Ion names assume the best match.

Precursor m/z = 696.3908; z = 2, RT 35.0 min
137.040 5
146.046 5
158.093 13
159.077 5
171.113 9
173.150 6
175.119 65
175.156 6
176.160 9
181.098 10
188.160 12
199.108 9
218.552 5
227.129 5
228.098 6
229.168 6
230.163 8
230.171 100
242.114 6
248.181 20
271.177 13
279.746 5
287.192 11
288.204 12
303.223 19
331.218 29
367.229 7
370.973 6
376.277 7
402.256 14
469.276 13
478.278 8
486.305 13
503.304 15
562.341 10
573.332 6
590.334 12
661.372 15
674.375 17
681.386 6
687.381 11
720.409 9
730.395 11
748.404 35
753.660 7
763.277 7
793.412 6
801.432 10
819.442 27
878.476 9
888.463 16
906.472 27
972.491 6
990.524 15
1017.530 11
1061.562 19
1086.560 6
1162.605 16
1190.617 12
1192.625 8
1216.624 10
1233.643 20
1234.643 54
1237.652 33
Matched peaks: 175.119 -> y(1); 288.204 -> y(2); 486.305 -> y(4); 573.332 -> y(5); 990.524 -> y(10); 1061.562 -> y(11); 331.218 -> b(1); 402.256 -> b(2); 503.304 -> b(3); 590.334 -> b(4); 661.372 -> b(5); 748.404 -> b(6); 819.442 -> b(7); 906.472 -> b(8); 158.093 -> y(1)-NH3; 271.177 -> y(2)-NH3; 469.276 -> y(4)-NH3; 730.395 -> b(6)-H2O; 801.432 -> b(7)-H2O; 888.463 -> b(8)-H2O; 1086.560 -> b(10)-H2O; 303.223 -> a(1); 562.341 -> a(4); 720.409 -> a(6); 878.476 -> a(8); 687.381 -> precursor-H2O^2+; 159.077 -> SA internal; 171.113 -> PT-CO internal; 181.098 -> PT-H2O internal; 199.108 -> PT internal; 230.171 -> whole tag
Best match: [+229.1629]-TATSASASPTLR
Posterior probability: 99%
Modified residues: a TMT 6/10/11-plex tag on the N-terminus; Chemical formula: C55[13C]4H103N16[15N]O21; Calculated monoisotopic mass: 1390.7619 Da; Precursor mass error: +3.7 ppm; Protein: Auxilin (Dnajc6, Q80TZ3)

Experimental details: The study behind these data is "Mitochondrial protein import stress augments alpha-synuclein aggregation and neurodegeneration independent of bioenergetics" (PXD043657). Species of origin: Mus musculus. Experimental condition: material: spinal cord, Triton X-100 insoluble fraction; extract: 0.5% Triton X-100 insoluble fraction. Protease used: trypsin. The spectra were recorded on Orbitrap Fusion Lumos.